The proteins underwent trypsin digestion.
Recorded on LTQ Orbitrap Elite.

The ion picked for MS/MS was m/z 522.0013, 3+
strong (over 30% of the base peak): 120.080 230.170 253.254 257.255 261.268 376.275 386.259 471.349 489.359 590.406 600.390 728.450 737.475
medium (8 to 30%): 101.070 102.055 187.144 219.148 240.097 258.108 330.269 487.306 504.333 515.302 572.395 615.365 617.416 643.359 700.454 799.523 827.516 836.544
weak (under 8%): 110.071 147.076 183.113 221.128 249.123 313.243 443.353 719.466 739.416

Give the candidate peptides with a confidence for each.
1. LK(tmt)EQVFTIK(tmt)	very high

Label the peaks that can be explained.
101.070 = Q immonium, 102.055 = E immonium, 120.080 = F immonium, 221.128 = internal FT-CO, 230.170 = tag ion, 240.097 = internal EQ-H2O, 249.123 = internal FT, 258.108 = internal EQ, 376.275 = y1, 443.353 = a2, 471.349 = b2, 487.306 = internal K(tmt)E, 489.359 = y2, 572.395 = a3, 590.406 = y3, 600.390 = b3, 615.365 = internal K(tmt)EQ, 700.454 = a4, 719.466 = y4-H2O, 728.450 = b4, 737.475 = y4, 799.523 = a5, 827.516 = b5, 836.544 = y5

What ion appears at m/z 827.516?
The m/z 827.516 peak is b5, meaning the first 5 residues (LKEQV), charge 1+.